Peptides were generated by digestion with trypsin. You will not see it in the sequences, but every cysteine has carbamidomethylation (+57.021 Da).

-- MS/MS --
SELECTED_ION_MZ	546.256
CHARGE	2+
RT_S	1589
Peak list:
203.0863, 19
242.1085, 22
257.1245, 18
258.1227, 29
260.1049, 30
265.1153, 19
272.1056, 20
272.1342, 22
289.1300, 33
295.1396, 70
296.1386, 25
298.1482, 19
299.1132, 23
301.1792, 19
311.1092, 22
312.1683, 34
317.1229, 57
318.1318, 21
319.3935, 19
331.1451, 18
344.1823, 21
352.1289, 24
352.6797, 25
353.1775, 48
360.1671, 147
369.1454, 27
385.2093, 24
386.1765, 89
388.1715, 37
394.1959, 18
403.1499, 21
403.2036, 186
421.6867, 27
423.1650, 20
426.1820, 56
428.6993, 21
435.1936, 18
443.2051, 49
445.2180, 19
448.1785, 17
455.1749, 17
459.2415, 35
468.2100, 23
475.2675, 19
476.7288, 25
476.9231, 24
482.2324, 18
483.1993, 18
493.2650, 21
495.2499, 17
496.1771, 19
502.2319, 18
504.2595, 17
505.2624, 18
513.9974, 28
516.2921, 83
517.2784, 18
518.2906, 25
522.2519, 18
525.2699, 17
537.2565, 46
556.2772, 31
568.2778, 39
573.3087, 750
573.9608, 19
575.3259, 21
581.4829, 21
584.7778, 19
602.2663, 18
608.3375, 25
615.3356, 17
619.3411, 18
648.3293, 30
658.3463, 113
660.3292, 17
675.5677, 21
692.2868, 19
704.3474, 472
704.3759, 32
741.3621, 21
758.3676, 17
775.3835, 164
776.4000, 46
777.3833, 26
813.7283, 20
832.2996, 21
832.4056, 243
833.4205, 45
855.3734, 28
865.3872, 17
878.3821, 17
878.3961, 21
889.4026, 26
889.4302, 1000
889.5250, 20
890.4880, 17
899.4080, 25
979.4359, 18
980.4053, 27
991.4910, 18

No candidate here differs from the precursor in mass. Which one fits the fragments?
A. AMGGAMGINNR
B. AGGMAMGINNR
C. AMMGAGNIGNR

AMGGAMGINNR, labeled A.

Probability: 0.99
Ion assignments: 203.09 [b2], 260.10 [b3], 272.13 [y2-NH3], 289.13 [a4], 299.11 [b4-H2O], 317.12 [b4], 352.68 [y6^2+], 360.17 [a5], 386.18 [y3-NH3], 388.17 [b5], 403.20 [y3], 445.22 [y9^2+], 502.23 [y10-NH3^2+], 516.29 [y4], 537.26 [precursor-H2O^2+], 556.28 [y5-NH3], 573.31 [y5], 704.35 [y6], 758.37 [y7-NH3], 775.38 [y7], 832.41 [y8], 889.43 [y9]